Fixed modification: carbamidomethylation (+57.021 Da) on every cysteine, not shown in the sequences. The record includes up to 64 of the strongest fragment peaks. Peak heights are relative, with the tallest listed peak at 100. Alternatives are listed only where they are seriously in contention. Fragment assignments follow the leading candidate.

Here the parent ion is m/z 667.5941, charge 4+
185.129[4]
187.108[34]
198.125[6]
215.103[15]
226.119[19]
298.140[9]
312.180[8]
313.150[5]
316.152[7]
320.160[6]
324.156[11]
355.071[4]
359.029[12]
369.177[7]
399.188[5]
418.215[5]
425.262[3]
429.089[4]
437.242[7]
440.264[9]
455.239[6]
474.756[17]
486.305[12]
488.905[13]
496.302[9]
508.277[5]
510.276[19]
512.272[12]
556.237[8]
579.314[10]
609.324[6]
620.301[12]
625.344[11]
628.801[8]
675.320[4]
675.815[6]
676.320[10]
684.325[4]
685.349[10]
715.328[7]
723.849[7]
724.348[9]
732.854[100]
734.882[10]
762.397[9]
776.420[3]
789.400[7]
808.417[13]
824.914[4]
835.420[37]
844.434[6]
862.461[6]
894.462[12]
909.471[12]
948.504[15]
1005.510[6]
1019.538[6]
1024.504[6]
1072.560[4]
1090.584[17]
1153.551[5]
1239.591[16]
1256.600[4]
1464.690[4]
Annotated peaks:
y2 +HR	312.180
y3 +L	425.262
y4 +A	496.302
y5 +E	625.344
y6 +H	762.397
y7 +F	909.471
y7^2+	455.239
y8 +D	1024.504
y10 +SQ	1239.591
y10^2+	620.301
y11^2+ +Q	684.325
y12 +P	1464.690
y12^2+	732.854
y12^3+	488.905
y13^2+ +I	789.400
y14^2+ +A	824.914
b4	399.188
b5 +L	512.272
b6 +P	609.324
b8 +PE	835.420
b9 +L	948.504
b10 +A	1019.538
b11 +A	1090.584
y11-H2O^2+	675.320
y11-NH3^2+	675.815
y12-H2O^2+	723.849
y12-NH3^2+	724.348
b11-H2O	1072.560
int. LA	185.129
int. PQ-CO	198.125
int. PQ	226.119
int. PQS	313.150
int. PPE	324.156
int. LPPE	437.242
int. PPELA	508.277
int. PQSQD	556.237
int. PPELAA	579.314
y11-NH3^2+ isotope	676.320
Suggested sequence: SPVDLPPELAAIPQSQDFHEALHR
P(correct): 90%
Not ruled out: PSVDLPPELAAIPQSQDFHEALHR (5%)
Mods: none
Elemental formula: C119H183N33O37
Calculated monoisotopic mass: 2666.3453 Da
Error: +0.8 ppm
Explained intensity: 64%
Backbone bonds with an ion: 17 of 23
Protein: Oxidoreductase domain protein (Pden_2957, A1B697)
Position in protein: 34-57
Order not shown by the fragments: S1-D4, P7-E8, S15-Q16, H23-R24
Probable second peptide in the scan: DVTAFVLGGHGDTM[Oxidation]VPLTR (3+), giving b2 215.103, b3 316.152, y4 486.305, y9 1005.510, y12 1256.600

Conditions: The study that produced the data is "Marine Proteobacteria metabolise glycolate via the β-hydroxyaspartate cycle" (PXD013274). Taxon: Paracoccus denitrificans PD1222. Recorded for this sample: strain: PD1222; material: cells; time: mid-exponential phase; extract: SDS lysate, tryptic peptides (SP3). Digestion was done with trypsin. Which instrument? Q Exactive.